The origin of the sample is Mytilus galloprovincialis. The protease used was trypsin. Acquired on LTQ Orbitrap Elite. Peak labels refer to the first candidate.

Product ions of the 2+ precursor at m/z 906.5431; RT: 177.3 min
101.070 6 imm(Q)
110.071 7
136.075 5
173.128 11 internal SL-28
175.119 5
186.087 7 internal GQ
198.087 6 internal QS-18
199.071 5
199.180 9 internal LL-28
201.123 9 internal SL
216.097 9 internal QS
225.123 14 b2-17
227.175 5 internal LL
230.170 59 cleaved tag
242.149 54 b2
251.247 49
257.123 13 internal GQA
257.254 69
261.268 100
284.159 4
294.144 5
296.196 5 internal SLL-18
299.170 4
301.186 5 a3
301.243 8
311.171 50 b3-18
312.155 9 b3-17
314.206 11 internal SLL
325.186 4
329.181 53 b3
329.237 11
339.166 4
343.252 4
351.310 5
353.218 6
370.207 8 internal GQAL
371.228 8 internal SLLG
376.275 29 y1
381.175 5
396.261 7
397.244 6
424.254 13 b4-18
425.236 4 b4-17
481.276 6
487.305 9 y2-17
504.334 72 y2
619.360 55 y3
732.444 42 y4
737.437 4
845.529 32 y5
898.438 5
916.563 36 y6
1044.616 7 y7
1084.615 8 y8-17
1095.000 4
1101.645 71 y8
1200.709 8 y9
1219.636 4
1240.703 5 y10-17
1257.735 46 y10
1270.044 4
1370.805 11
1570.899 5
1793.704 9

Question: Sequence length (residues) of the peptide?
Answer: Residue count: 15.

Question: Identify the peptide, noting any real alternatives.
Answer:
1. LQSLLGVGQALIDQK[TMT6plex]	firm

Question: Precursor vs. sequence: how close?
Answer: m/z (calc) = 906.5432; error = -0.2 ppm.

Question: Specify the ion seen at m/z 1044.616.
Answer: Assignment for m/z 1044.616: y7, i.e. the last 7 residues (QALIDQK), charge 1+.